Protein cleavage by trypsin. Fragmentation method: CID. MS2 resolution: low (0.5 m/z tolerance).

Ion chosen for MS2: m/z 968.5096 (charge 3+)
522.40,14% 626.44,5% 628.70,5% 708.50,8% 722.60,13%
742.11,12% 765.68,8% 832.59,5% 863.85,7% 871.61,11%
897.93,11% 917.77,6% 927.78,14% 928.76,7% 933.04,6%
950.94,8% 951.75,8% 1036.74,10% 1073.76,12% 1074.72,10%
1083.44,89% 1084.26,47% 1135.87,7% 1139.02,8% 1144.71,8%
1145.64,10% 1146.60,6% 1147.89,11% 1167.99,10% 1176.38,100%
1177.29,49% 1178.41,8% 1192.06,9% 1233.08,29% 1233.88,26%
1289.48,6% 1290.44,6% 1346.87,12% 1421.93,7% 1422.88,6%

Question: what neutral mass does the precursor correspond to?
The m/z less the proton mass (1.00728), all multiplied by 3, is 2902.507 Da.

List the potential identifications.
1. VLNLLGEPVDNKEPIQASDYWPIHR | 99%

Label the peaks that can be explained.
y4 = 522.40 | y5 = 708.50 | b7-NH3 or y18^3+ = 722.60 | y12^2+ = 742.11 | y19^3+ = 765.68 | y6 = 871.61 | y23^3+ = 897.93 | b9-H2O = 917.77 | y15^2+ = 927.78 | y8 = 1073.76 | y18^2+ = 1083.44 | y9 = 1144.71 | y19^2+ = 1147.89 | y20^2+ = 1176.38 | b21^2+ = 1192.06 | y21^2+ = 1233.08 | y22^2+ = 1289.48 | b13 = 1421.93 | b13 13C = 1422.88

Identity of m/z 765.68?
m/z 765.68 is y19^3+: the last 19 residues (EPVDNKEPIQASDYWPIHR), charge 3+.

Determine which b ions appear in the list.
b13 and b21.